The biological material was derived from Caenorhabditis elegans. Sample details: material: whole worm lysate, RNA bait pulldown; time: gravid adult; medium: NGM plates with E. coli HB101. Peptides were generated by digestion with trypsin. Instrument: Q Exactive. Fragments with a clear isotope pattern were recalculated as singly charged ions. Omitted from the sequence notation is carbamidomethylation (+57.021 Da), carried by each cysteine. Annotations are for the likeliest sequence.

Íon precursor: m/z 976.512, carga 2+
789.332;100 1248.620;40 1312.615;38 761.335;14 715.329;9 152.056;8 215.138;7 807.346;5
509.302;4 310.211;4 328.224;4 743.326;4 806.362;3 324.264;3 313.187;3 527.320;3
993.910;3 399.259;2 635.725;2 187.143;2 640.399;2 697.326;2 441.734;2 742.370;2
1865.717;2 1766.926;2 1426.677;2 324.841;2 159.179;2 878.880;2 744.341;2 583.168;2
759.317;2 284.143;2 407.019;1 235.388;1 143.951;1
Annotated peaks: {"y7": 806.362, "y11": 1312.615, "b2": 215.138, "b3": 328.224, "b4": 399.259, "b5": 527.320, "b6": 640.399, "y7-CH4SO": 742.370, "y7-NH3": 789.332, "y11-CH4SO": 1248.620, "b3-H2O": 310.211, "b5-H2O": 509.302, "a2": 187.143, "int(IAQ)": 313.187}
Matches:
1. TLIAQLPVFYPGLM[+15.9949]GCR [high, 90%]
Calculated mass: 1951.0060 Da | Bonds covered: 6 of 16 | From protein: Cyclin-dependent kinase 11.1 (cdk-11.1, Q09437) | Measured neutral mass: 1951.009 Da